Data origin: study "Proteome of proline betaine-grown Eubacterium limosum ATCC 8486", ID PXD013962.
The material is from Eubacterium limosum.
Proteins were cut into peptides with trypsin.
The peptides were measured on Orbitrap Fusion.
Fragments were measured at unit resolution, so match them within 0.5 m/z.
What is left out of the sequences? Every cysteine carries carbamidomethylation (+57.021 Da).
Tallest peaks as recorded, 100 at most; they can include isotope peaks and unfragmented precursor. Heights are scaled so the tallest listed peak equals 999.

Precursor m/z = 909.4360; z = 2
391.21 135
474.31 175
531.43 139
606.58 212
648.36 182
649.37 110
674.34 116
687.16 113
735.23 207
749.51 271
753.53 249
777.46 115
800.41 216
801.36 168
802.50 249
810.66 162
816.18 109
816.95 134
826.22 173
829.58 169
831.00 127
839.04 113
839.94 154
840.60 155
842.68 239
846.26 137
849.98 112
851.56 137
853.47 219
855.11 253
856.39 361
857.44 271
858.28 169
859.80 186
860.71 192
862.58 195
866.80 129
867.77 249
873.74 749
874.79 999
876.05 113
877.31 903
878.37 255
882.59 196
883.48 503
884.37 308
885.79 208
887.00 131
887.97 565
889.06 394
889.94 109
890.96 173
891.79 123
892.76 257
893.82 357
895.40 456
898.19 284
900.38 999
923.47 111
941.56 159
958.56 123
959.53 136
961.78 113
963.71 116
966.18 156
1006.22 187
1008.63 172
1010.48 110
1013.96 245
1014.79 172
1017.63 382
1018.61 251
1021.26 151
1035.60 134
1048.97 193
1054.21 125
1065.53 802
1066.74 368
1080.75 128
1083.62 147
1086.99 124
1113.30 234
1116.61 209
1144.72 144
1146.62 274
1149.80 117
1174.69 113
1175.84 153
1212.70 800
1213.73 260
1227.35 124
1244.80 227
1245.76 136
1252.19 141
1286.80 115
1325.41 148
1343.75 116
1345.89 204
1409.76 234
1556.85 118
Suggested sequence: IYDTLFGMQTGTVEDK
Confidence: 99%
Alternative assignments: none close
Modifications: none; Formula: C80H124N18O28S; Theoretical neutral mass: 1816.8553 Da; Precursor mass error: +1.2 ppm; Matched intensity: 26%; Cleavages seen: 8 of 15; Measured neutral mass: 1816.857 Da
Annotated peaks: 900.38 (p-H2O 2+), 877.31 (y8), 1065.53 (y10), 1212.70 (y11), 749.51 (y7), 1213.73 (y11 isotope), 878.37 (y8 isotope), 753.53 (b6), 1409.76 (b13-H2O or y13-NH3), 606.58 (b5), 648.36 (y6), 1008.63 (y9), 810.66 (b7), 941.56 (b8), 391.21 (y3), 1556.85 (b14), 923.47 (b8-H2O)